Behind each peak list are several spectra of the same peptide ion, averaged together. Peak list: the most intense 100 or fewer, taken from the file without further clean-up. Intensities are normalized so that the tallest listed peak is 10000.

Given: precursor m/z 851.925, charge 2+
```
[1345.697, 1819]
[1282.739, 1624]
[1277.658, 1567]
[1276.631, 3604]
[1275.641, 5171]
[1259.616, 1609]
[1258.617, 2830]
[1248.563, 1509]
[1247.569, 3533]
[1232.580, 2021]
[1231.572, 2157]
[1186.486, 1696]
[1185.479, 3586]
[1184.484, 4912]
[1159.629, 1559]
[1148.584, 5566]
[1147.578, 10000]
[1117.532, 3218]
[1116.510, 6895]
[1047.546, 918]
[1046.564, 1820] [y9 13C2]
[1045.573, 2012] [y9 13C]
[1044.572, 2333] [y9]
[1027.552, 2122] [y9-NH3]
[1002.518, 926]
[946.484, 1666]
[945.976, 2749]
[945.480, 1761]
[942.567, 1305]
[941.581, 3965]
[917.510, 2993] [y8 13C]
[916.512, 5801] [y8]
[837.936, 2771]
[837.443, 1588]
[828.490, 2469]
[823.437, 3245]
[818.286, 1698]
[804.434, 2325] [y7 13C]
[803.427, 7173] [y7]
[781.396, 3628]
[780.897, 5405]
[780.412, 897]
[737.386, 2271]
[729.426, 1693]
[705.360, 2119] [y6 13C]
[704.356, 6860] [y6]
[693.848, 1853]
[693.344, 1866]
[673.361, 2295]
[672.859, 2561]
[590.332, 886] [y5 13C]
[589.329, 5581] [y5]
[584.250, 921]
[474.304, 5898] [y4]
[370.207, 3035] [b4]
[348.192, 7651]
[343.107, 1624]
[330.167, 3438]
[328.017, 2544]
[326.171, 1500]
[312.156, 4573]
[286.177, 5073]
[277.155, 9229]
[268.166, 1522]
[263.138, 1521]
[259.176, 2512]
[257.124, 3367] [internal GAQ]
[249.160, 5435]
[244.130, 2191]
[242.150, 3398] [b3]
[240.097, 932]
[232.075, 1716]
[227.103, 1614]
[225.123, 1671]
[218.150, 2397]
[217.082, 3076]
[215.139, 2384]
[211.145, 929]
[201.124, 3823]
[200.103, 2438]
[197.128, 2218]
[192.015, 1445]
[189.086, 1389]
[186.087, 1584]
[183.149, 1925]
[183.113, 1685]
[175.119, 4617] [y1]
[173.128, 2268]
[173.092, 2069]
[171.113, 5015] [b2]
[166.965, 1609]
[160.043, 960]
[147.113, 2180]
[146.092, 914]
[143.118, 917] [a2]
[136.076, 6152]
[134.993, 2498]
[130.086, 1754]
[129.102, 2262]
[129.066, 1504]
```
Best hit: LGAQQ(deam)C(cam)QLVDDSLVR (prob. 0.85); or LGAQ(deam)QC(cam)QLVDDSLVR (prob. 0.10)
Too few site-determining ions to place the modification firmly.
Modified residues: deamidation on Q5 and carbamidomethylation on C6 | Calculated mass: 1701.8356 Da | Explained intensity: 24% | Source protein: CTP synthase (pyrG, P0A7E5) | Stretches of unproven order: L1-G2, Q5-C6, S12-V14

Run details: Source species: Escherichia coli. Fragmentation was carried out by HCD.